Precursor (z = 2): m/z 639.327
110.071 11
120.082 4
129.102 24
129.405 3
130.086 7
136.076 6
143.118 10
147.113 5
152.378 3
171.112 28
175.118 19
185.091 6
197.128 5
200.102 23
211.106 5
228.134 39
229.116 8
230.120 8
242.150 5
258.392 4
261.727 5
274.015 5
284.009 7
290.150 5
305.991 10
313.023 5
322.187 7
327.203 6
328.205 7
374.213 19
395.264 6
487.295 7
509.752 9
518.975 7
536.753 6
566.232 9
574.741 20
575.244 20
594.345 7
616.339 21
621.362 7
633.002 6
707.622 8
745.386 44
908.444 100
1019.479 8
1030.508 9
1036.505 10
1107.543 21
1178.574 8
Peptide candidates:
1) (+42.01)-KAQYEEIAQR (prob. 0.90)
2) K(+42.01)AQYEEIAQR (prob. 0.05)
The site of the modification is ambiguous.
Modified residues: acetylation on the N-terminus
Molecular formula: C55H88N16O19
Calculated mass: 1276.6412 Da
Explained intensity: 52%
Fragment matches, taking the likeliest candidate: Imm-Y = 136.076 | a1 = 143.118 | b1 = 171.112 | y1 = 175.118 | internal-AQ = 200.102 | b2 = 242.150 | y3 = 374.213 | y4 = 487.295 | y8-H2O++ = 509.752 | y5 = 616.339 | y6 = 745.386 | y7 = 908.444 | y8-NH3 = 1019.479 | y8 = 1036.505 | y9 = 1107.543

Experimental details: Source organism: Homo sapiens. These are HCD spectra.